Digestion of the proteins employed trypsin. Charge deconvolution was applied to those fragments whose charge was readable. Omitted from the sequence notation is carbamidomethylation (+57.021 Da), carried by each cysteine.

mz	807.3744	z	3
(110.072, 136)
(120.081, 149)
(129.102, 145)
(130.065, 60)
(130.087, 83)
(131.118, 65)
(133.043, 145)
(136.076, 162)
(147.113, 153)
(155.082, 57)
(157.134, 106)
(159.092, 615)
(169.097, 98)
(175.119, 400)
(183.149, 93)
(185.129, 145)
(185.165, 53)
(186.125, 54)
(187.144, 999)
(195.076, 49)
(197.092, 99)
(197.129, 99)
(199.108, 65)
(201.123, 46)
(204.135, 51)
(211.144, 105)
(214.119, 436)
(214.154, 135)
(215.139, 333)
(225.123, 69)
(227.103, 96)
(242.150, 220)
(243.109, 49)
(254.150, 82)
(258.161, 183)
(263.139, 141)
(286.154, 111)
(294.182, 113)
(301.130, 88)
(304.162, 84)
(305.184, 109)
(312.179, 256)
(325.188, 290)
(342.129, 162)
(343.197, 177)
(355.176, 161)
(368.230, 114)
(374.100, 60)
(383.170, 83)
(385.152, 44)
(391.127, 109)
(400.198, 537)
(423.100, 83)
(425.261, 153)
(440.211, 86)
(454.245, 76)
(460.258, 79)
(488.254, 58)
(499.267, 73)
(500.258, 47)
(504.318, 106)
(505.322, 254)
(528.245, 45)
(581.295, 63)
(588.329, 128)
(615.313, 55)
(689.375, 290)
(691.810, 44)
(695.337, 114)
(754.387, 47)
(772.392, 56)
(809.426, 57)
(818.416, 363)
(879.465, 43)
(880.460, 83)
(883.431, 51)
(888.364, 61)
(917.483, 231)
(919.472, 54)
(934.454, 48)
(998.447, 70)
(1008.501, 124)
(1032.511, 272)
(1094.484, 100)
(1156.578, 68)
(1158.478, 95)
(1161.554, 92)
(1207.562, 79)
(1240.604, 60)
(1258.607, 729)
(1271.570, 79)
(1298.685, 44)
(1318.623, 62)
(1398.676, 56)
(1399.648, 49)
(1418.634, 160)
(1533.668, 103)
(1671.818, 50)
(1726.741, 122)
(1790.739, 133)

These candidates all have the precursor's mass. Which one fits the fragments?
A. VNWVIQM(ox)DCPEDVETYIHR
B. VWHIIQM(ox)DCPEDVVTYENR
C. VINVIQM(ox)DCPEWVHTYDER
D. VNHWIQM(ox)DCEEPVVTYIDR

Candidate A: VNWVIQM(ox)DCPEDVETYIHR. b and y ions matched in the spectrum: 15 for A, 3 for B, 2 for C and 2 for D.

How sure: 99%
Interpreted peaks: 110.07 immonium H, 133.04 immonium C(cam), 136.08 immonium Y, 159.09 immonium W, 175.12 y1, 186.13 a2, 197.09 b2-NH3, 199.11 PE-CO internal, 214.12 b2, 214.15 IQ-CO internal, 227.10 PE internal, 242.15 IQ internal, 286.15 y4-NH3++, 301.13 NW internal, 312.18 y2, 342.13 PED internal, 383.17 b3-NH3, 391.13 QM(ox)D internal, 400.20 b3, 423.10 M(ox)DC internal, 425.26 y3, 488.25 VIQM(ox) internal, 499.27 b4, 588.33 y4, 689.38 y5, 818.42 y6, 917.48 y7, 1032.51 y8, 1161.55 y9, 1240.60 y10-H2O, 1258.61 y10, 1418.63 y11, 1533.67 y12, 1790.74 y14-H2O